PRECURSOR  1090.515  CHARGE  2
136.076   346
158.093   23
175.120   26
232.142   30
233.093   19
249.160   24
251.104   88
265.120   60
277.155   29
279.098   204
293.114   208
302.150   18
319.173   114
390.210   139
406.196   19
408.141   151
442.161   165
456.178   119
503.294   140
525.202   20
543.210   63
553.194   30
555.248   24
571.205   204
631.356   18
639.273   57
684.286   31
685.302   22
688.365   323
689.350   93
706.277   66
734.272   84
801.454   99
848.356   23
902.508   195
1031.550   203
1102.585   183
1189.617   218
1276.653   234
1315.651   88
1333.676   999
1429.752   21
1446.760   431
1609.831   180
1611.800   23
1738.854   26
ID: YDYEYLGSSAETLGQLASGR
Confidence: almost certain, 99%
Modifications: none | Calculated monoisotopic mass: 2179.0069 Da | Bond coverage: 17 of 19 | Protein match: NADH-quinone oxidoreductase (nuoG, Q57DU5) | Residues: 417-436 | Protein's organism: Brucella abortus
Assigned peaks: 136.076 imm(Y) | 158.093 y1-17 | 175.120 y1 | 232.142 y2 | 249.160 int(YL-28) | 251.104 a2 | 265.120 int(YE-28) | 277.155 int(YL) | 279.098 b2 | 293.114 int(YE) | 302.150 y3-17 | 319.173 y3 | 390.210 y4 | 406.196 int(EYL) | 408.141 int(DYE) | 442.161 b3 | 456.178 int(YEY) | 503.294 y5 | 543.210 a4 | 553.194 b4-18 | 571.205 b4 | 631.356 y6 | 706.277 a5 | 734.272 b5 | 801.454 y8 | 902.508 y9 | 1031.550 y10 | 1102.585 y11 | 1189.617 y12 | 1276.653 y13 | 1315.651 y14-18 | 1333.676 y14 | 1446.760 y15 | 1609.831 y16 | 1738.854 y17

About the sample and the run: Organism: Brucella abortus. Cleaved with trypsin. The mass spectrometer was Q Exactive.